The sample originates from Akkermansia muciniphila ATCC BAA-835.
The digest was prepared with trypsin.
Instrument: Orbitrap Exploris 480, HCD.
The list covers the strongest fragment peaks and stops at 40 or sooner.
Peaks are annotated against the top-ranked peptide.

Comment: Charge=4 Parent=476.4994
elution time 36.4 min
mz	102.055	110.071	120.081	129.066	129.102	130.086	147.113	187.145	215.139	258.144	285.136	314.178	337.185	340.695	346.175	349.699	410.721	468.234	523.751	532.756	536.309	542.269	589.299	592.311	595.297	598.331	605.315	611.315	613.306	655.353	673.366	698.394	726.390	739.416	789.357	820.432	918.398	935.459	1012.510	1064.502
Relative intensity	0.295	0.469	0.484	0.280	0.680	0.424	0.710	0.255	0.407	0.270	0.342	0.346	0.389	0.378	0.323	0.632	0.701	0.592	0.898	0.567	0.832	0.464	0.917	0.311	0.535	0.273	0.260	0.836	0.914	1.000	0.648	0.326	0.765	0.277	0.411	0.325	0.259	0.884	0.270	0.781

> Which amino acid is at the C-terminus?
Lysine (K).

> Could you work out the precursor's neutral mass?
The m/z less the proton mass (1.00728), all multiplied by 4, is 1901.968 Da.

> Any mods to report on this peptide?
No modifications to list.

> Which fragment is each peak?
147.11 is y1, 536.31 is y4, 673.37 is y5, 337.19 is y5(2+), 820.43 is y6, 410.72 is y6(2+), 935.46 is y7, 468.23 is y7(2+), 1064.50 is y8, 532.76 is y8(2+), 589.30 is y9(2+), 592.31 is y15(3+), 611.32 is y16(3+), 129.07 is b2, 613.31 is b7, 726.39 is b8, 542.27 is b11(2+), 129.10 is y1-H2O, 130.09 is y1-NH3, 258.14 is y2-H2O, 655.35 is y5-H2O, 523.75 is y8-H2O(2+), 595.30 is b7-H2O, 698.39 is a8, 285.14 is int. FH, 102.06 is E immonium, 110.07 is H immonium, 120.08 is F immonium

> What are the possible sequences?
AGSRGPSLLEDFHFLEK
Reliability: very high, 99%

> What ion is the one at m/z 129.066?
m/z 129.066 is assigned as b2, that is, the first 2 residues (AG), charge 1+.

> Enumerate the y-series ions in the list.
y1, y4, y5, y6, y7, y8, y9, y15 and y16.

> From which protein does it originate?
Catalase (Amuc_2070, B2UPA8), residues 95 to 111.

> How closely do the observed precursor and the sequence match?
Theoretical m/z 476.4982; mass error +2.6 ppm.